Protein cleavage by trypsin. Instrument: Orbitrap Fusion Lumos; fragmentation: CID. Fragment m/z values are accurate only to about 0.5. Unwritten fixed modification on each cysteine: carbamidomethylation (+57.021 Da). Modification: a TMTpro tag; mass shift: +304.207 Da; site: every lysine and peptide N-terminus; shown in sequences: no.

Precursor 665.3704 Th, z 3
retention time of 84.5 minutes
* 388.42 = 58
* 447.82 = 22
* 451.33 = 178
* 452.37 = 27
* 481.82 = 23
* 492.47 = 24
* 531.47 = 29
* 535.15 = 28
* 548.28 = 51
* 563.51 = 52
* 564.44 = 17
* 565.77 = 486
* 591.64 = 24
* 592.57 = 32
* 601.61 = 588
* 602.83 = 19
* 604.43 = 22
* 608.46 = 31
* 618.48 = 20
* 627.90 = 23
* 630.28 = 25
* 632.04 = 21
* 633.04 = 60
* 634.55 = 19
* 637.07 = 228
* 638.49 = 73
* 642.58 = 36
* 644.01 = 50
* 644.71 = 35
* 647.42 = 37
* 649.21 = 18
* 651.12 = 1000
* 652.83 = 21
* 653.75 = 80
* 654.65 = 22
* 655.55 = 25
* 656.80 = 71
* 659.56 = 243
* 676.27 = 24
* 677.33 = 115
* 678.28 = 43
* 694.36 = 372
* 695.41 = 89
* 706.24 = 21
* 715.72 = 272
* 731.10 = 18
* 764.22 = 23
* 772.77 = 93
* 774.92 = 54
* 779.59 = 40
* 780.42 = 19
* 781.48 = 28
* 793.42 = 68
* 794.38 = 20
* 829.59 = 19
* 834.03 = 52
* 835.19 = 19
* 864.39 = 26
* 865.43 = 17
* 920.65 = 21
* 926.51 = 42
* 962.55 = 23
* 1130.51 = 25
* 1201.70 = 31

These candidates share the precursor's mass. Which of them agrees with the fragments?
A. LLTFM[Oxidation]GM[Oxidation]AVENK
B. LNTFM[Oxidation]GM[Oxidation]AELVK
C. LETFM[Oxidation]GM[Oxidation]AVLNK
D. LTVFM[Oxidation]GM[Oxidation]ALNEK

The answer is A. Ion matches (b and y): 13 for A, 3 for B, 3 for C and 3 for D.

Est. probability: 0.99
Annotated peaks: y1+ = 451.33 | y3+ = 694.36 | y4+ = 793.42 | y8++ = 608.46 | b2+ = 531.47 | b4+ = 779.59 | b5+ = 926.51 | b7+ = 1130.51 | b7++ = 565.77 | b8+ = 1201.70 | b8++ = 601.61 | b9++ = 651.12 | b10++ = 715.72 | b11++ = 772.77 | y2-NH3+ = 548.28 | y3-NH3+ = 677.33 | a3+ = 604.43 | p-H2O+++ = 659.56 | y1+ isotope = 452.37 | y3-NH3+ isotope = 678.28 | y3+ isotope = 695.41 | b4+ isotope = 780.42 | y4+ isotope = 794.38